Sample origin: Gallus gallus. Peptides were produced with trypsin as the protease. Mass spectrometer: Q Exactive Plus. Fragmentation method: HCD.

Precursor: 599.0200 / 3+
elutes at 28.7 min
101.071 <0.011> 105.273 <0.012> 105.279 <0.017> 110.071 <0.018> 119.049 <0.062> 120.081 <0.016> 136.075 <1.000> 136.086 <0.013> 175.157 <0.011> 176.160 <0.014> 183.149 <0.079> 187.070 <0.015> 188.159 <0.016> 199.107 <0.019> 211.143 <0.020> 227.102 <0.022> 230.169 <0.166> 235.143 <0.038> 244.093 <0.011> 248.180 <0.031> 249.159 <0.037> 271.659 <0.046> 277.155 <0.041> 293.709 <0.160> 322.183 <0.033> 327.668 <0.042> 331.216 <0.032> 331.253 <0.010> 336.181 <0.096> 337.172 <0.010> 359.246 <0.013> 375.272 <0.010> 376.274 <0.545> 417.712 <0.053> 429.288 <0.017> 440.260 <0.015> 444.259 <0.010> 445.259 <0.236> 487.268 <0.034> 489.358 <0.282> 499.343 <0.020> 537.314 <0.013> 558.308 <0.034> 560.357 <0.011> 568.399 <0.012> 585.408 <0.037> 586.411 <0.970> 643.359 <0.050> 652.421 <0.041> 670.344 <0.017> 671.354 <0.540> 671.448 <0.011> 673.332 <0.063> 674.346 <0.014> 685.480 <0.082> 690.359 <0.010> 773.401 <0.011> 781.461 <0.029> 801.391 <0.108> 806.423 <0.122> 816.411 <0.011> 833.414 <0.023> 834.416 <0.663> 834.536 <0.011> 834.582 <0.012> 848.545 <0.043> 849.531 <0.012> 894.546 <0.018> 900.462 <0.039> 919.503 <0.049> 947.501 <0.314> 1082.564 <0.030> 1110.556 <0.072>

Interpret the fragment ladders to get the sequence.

The precursor ion (m/z 599.0200, charge 3+) has a neutral mass of 1794.038 Da.

Start at 19.018 (water plus a proton) and follow the y series from the C-terminus:
y1 376.274: +357.256 = K(+229.16)
y2 489.358: +113.084 = L/I
y3 586.411: +97.053 = P
y4 685.480: +99.069 = V
y5 848.545: +163.065 = Y
Final y -> MH+: 946.50 = a gap of unknown composition

Take a proton (1.007) as the start and read the b series from the N-terminus:
b1 331.216: +330.209 = T with the terminal +229.16
b2 445.259: +114.043 = N
b4 671.354: +226.095 = possibly E + P
b5 834.416: +163.062 = Y
b6 947.501: +113.085 = L/I
b7 1110.556: +163.055 = Y

These singly charged ions give only part of the sequence: [+229.1629]-TN[226.095]YLYVPLK[+229.1629]. L stands for leucine or isoleucine, which have the same mass.

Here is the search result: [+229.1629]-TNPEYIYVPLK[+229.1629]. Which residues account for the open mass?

The gap of 226.095 is PE, calculated 226.095.
The peptide's calculated mass is 1794.033 Da.

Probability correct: 0.99
Marked peaks: 136.075 [Imm-Y], 183.149 [int. PL-CO], 199.107 [int. PE-CO], 211.143 [int. PL], 227.102 [int. PE], 230.169 [intact tag], 249.159 [int. YI-CO], 277.155 [int. YI], 293.709 [y3 2+], 331.216 [b1], 359.246 [y1-NH3], 376.274 [y1], 445.259 [b2], 489.358 [y2], 568.399 [y3-H2O], 586.411 [y3], 643.359 [a4], 671.354 [b4], 685.480 [y4], 806.423 [a5], 816.411 [b5-H2O], 834.416 [b5], 848.545 [y5], 919.503 [a6], 947.501 [b6], 1082.564 [a7], 1110.556 [b7]
Another precursor seems to contribute: [+229.1629]-GAEADQVIEYLK[+229.1629] (3+, m/z 598.67): 487.268 [b3], 558.308 [b4], 652.421 [y3], 673.332 [b5], 781.461 [y4], 801.391 [b6], 894.546 [y5], 900.462 [b7]